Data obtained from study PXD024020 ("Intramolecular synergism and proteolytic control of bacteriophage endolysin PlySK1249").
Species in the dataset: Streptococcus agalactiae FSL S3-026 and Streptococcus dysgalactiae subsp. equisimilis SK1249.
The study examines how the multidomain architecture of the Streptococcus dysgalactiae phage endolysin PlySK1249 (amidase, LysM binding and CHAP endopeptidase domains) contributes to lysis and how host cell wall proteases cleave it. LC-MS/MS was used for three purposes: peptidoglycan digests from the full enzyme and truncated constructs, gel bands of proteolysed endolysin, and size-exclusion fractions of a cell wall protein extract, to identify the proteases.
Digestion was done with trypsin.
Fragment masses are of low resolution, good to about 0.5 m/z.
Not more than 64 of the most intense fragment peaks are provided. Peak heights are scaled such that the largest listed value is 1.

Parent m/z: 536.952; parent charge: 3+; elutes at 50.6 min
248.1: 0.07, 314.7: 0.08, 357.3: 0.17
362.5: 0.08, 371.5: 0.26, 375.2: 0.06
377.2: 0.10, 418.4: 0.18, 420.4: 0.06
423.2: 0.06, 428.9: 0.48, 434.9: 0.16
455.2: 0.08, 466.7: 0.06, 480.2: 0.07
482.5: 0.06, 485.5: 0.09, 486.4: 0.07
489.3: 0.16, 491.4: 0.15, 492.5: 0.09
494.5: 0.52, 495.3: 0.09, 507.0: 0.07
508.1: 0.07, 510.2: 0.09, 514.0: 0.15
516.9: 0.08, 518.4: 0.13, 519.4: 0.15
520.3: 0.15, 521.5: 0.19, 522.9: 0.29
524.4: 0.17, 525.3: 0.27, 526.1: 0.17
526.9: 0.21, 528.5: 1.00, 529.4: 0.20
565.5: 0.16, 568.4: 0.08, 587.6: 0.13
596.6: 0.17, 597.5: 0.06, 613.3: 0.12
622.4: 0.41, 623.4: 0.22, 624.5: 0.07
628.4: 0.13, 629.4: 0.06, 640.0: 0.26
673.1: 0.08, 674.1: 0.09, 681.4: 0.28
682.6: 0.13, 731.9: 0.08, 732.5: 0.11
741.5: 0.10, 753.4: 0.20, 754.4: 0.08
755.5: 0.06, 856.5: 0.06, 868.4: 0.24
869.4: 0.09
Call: KVSQANIDMGFGITK
P(correct): 0.99
Other candidates: none in contention
Molecular formula: C70H117N19O22S
Monoisotopic mass: 1607.8341 Da
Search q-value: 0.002
Fragment matches: {"248.1": "y2", "314.7": "b6^2", "371.5": "b7^2", "377.2": "y7^2", "418.4": "y4", "428.9": "b8^2", "434.9": "y8^2", "491.4": "y9^2", "494.5": "b9^2", "522.9": "b10^2", "565.5": "y5", "596.6": "b11^2", "622.4": "y6", "623.4": "y6 M+1", "628.4": "b6", "629.4": "b6 M+1", "681.4": "b13^2", "731.9": "b14^2 or y14-H2O^2", "753.4": "y7", "754.4": "y7 M+1", "856.5": "b8", "868.4": "y8", "869.4": "y8 M+1"}